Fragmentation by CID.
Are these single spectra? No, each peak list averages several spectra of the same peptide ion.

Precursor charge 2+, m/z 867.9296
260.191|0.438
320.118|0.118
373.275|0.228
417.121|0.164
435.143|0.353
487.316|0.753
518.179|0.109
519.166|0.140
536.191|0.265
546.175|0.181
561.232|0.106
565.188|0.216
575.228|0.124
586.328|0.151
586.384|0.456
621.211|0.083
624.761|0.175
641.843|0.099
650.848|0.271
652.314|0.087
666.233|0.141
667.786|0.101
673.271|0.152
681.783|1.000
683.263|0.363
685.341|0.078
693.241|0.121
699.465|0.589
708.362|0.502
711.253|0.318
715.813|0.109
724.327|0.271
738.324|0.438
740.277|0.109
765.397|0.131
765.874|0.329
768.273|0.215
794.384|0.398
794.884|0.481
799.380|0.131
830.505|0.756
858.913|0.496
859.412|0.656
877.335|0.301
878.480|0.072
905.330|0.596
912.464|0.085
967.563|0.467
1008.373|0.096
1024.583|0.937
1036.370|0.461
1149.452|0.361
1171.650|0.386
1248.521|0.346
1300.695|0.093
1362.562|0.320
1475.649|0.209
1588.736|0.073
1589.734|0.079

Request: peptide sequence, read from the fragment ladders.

For precursor m/z 867.9296 and charge 2+: neutral mass 1733.845 Da.

y-ion ladder, read starting at the C-terminus, from H2O plus a proton (19.018):
y2 260.191: +241.173 = possibly K + L/I
y3 373.275: +113.084 = L/I
y4 487.316: +114.041 = N
y5 586.384: +99.068 = V
y6 699.465: +113.081 = L/I
y7 830.505: +131.040 = M
y8 967.563: +137.058 = H
y9 1024.583: +57.020 = G
y10 1171.650: +147.067 = F
y11 1300.695: +129.045 = E
Remaining mass between the last y ion and MH+: 434.16 = a gap that this step does not resolve

b ions, from the N-terminus, starting at a proton (1.007):
b ion 320.118: +319.111 = a gap that this step does not resolve
b ion 435.143: +115.025 = D
b ion 711.253: +276.110 = possibly E + F
b ion 768.273: +57.020 = G
b ion 905.330: +137.057 = H
b ion 1036.370: +131.040 = M
b ion 1149.452: +113.082 = L/I
b ion 1248.521: +99.069 = V
b ion 1362.562: +114.041 = N
b ion 1475.649: +113.087 = L/I
b ion 1588.736: +113.087 = L/I
Step from the last b ion to MH+ less water: 128.11 = K

These singly charged ions give only part of the sequence: [319.111]DEFGHMLVNLLK. Any L could be I.

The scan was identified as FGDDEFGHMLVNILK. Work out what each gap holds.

319.111 = FGD (calculated 319.117)
The whole peptide comes to 1733.845 Da, against 1733.845 measured.

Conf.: 0.99
Explained peaks: y_2 at 260.191; y_3 at 373.275; y_4 at 487.316; y_5 at 586.384; y_6 at 699.465; y_7 at 830.505; y_8 at 967.563; y_9 at 1024.583; y_10 at 1171.650; y_10²⁺ at 586.328; y_11 at 1300.695; y_11²⁺ at 650.848; y_12²⁺ at 708.362; y_13²⁺ at 765.874; y_14²⁺ at 794.384; b_3 at 320.118; b_4 at 435.143; b_6 at 711.253; b_7 at 768.273; b_8 at 905.330; b_9 at 1036.370; b_10 at 1149.452; b_10²⁺ at 575.228; b_11 at 1248.521; b_11²⁺ at 624.761; b_12 at 1362.562; b_12²⁺ at 681.783; b_13 at 1475.649; b_13²⁺ at 738.324; b_14 at 1588.736; y_11-H2O²⁺ at 641.843; b_5-H2O at 546.175; b_6-H2O at 693.241; b_12-NH3²⁺ at 673.271; a_6 at 683.263; a_7 at 740.277; a_8 at 877.335; a_9 at 1008.373; p-H2O²⁺ at 858.913; p-NH3²⁺ at 859.412; GDDE internal at 417.121; y_14²⁺ 13C at 794.884; b_14 13C at 1589.734